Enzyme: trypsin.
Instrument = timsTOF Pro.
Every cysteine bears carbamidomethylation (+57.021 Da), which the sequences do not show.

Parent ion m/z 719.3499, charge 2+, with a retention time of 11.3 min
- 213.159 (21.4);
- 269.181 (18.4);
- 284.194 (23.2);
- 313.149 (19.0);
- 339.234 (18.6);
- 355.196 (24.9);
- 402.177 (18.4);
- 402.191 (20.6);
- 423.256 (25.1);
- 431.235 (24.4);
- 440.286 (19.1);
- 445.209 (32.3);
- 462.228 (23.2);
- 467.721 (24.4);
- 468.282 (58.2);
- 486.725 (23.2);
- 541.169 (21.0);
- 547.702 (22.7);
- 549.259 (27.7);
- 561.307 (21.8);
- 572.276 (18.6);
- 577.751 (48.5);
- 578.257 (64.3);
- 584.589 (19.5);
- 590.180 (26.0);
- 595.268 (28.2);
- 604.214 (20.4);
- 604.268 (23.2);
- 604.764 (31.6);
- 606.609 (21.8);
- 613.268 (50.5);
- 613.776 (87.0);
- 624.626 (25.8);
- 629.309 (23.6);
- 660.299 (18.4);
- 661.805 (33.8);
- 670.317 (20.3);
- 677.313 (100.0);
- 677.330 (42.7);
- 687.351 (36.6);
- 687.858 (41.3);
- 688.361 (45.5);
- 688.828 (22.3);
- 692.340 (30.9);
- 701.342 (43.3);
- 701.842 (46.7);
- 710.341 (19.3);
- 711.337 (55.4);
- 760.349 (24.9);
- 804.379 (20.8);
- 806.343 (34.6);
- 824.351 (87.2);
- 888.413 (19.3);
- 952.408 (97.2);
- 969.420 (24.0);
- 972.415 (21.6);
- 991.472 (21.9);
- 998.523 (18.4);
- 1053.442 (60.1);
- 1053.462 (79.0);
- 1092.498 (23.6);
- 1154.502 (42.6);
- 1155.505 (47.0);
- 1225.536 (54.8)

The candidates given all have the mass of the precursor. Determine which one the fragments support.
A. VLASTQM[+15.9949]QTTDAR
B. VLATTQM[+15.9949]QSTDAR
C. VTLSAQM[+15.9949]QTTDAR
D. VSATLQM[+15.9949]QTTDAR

Chosen: B (VLATTQM[+15.9949]QSTDAR). Matching the b and y ions to the spectrum gives 7 for A, 12 for B, 1 for C and 1 for D.

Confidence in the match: 99%
Annotated peaks:
* 213.159 = b2
* 284.194 = b3
* 462.228 = y4
* 468.282 = b5-H2O
* 549.259 = y5
* 577.751 = y10^2
* 578.257 = y10^2 13C
* 604.268 = y11-H2O^2
* 604.764 = y11-NH3^2
* 613.268 = y11^2
* 677.313 = y6
* 687.351 = p-CH4SO^2
* 687.858 = p-CH4SO^2 13C
* 688.361 = p-CH4SO^2 13C2
* 710.341 = p-H2O^2
* 760.349 = y7-CH4SO
* 806.343 = y7-H2O
* 824.351 = y7
* 888.413 = y8-CH4SO
* 952.408 = y8
* 1053.462 = y9
* 1154.502 = y10
* 1155.505 = y10 13C
* 1225.536 = y11